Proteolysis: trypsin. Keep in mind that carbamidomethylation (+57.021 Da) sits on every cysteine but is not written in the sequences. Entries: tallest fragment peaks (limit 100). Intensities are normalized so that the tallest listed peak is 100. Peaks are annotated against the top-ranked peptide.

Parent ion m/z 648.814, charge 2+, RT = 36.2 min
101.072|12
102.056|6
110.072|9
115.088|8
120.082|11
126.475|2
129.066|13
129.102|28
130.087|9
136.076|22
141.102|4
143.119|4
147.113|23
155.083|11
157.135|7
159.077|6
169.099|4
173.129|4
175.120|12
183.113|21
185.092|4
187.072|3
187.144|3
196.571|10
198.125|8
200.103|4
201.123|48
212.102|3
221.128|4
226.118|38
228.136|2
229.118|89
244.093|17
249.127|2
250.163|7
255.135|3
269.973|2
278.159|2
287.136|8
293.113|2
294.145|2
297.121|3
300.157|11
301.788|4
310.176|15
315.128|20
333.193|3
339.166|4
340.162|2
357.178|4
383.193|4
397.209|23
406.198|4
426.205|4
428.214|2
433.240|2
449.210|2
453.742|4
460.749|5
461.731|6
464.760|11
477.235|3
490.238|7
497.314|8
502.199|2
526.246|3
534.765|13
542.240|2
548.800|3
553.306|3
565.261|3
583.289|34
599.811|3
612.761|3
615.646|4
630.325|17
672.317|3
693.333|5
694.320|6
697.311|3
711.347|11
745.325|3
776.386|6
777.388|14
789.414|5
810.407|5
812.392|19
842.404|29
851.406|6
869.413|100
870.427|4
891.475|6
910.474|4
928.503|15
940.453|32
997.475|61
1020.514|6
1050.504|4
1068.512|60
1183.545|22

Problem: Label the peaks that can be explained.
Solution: 147.113 -> y1+ +K, 310.176 -> y2+ +Y, 397.209 -> y3+ +S, 583.289 -> y4+ +W, 711.347 -> y5+ +Q, 812.392 -> y6+ +T, 869.413 -> y7+ +G, 940.453 -> y8+ +A, 997.475 -> y9+ +G, 1068.512 -> y10+ +A, 534.765 -> y10++, 1183.545 -> y11+ +D, 229.118 -> b2+ +LD, 300.157 -> b3+ +A, 357.178 -> b4+ +G, 428.214 -> b5+ +A, 129.102 -> y1-H2O+, 130.087 -> y1-NH3+, 693.333 -> y5-H2O+, 694.320 -> y5-NH3+, 851.406 -> y7-H2O+, 426.205 -> y7-H2O++, 461.731 -> y8-H2O++, 490.238 -> y9-H2O++, 1050.504 -> y10-H2O+, 526.246 -> y10-NH3++, 339.166 -> b4-H2O+, 697.311 -> b8-NH3+, 201.123 -> a2+, 129.066 -> internal-AG, 159.077 -> internal-GT, 187.072 -> internal-DA, 200.103 -> internal-AGA, 244.093 -> internal-DAG, 287.136 -> internal-GTQ, 315.128 -> internal-DAGA, 101.072 -> immonium Q, 136.076 -> immonium Y

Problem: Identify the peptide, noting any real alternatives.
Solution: LDAGAGTQWSYK
Est. probability: 99%

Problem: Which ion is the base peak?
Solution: The m/z 869.413 peak is y7+, meaning the last 7 residues (GTQWSYK), charge 1+.

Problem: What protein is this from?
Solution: Uncharacterized protein (SMACR_03939, A0A8S9A350), residues 190 to 201.

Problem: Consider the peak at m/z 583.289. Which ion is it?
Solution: m/z 583.289 is labelled y4+, which refers to the last 4 residues (WSYK), charge 1+.